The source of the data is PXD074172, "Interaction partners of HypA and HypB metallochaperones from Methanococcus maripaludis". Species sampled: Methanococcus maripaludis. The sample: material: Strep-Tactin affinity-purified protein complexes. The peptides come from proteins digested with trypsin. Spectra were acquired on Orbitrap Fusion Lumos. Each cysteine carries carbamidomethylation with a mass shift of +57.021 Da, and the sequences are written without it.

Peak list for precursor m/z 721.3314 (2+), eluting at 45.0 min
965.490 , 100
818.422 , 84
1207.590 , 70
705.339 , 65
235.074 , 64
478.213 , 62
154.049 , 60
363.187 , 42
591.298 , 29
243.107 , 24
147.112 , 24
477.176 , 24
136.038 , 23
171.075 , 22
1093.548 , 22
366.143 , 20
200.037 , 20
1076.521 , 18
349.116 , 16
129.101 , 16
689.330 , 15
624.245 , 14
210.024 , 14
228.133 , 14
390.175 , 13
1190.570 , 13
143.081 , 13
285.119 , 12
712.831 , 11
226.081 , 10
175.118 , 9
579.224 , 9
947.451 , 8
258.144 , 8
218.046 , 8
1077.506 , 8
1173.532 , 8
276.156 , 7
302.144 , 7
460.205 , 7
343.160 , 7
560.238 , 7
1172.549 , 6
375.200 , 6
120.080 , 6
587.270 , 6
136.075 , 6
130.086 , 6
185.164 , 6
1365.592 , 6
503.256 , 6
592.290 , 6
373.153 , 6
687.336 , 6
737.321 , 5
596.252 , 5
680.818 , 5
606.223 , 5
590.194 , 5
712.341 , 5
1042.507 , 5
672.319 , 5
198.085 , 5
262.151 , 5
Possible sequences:
- SM[Oxidation]NQFLNIDSEK (very strong)
Formula: C60H96N16O23S | Calculated monoisotopic mass: 1440.6555 Da | Precursor error: -5.0 ppm | Share of listed intensity explained: 71% | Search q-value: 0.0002 | Neutral mass: 1440.648 Da
Peak assignments: 120.080 immonium F | 129.101 y1-H2O | 130.086 y1-NH3 | 147.112 y1 | 171.075 b2-CH4SO | 228.133 internal-LN | 235.074 b2 | 243.107 internal-NQ | 258.144 y2-H2O | 276.156 y2 | 285.119 b3-CH4SO | 343.160 internal-NID | 349.116 b3 | 363.187 y3 | 375.200 internal-FLN | 390.175 internal-NQF | 460.205 y4-H2O | 477.176 b4 | 478.213 y4 | 503.256 internal-NQFL | 591.298 y5 | 624.245 b5 | 689.330 p-CH4SO^2 | 705.339 y6 | 737.321 b6 | 818.422 y7 | 965.490 y8 | 1076.521 y9-NH3 | 1093.548 y9 | 1190.570 y10-NH3 | 1207.590 y10